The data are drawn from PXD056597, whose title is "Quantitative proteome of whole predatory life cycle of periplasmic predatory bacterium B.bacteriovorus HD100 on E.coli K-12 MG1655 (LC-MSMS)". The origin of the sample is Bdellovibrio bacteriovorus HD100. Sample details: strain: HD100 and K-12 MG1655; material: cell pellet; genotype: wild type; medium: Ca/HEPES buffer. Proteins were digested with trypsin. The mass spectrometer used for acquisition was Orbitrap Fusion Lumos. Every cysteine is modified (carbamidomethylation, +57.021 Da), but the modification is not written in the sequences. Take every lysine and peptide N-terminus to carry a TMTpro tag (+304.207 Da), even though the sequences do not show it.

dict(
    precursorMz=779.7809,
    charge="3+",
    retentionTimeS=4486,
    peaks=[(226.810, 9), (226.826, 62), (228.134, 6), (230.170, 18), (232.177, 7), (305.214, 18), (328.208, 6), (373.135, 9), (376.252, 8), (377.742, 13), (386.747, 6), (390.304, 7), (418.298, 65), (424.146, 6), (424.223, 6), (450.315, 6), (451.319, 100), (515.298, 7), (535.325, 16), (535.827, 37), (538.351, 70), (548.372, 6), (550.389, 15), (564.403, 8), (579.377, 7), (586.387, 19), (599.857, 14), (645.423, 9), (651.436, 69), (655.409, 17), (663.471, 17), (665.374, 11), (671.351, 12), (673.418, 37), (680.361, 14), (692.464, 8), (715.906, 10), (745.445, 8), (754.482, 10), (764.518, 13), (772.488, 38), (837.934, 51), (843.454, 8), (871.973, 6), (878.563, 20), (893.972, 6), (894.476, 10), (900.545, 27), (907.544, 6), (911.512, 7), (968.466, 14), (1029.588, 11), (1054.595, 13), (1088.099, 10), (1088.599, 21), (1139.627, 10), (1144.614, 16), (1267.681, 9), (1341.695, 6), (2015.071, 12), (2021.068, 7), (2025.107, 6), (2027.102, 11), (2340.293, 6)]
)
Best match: AKFDQMTEDLVK (prob. 98%)
PTMs: only the fixed ones; Monoisotopic mass: 2336.3232 Da; Precursor error: -1.0 ppm; Explained intensity: 28%; Neutral mass: 2336.321 Da; Residues whose order the peaks leave open: K2-D4, E8-D9
Ion assignments: 305.21 -> tag ion, 376.25 -> b1, 451.32 -> y1, 535.83 -> b4^2, 550.39 -> y2, 599.86 -> b5^2, 663.47 -> y3, 665.37 -> b6^2, 715.91 -> b7^2, 837.93 -> b9^2, 894.48 -> b10^2, 907.54 -> y5, 1139.63 -> y7, 1267.68 -> y8
Probably co-isolated: LPASVQEDQSVNILSK (3+), giving 538.35 -> y2, 586.39 -> b3, 651.44 -> y3, 673.42 -> b4, 764.52 -> y4, 772.49 -> b5, 878.56 -> y5, 900.55 -> b6, 1029.59 -> b7, 1144.61 -> b8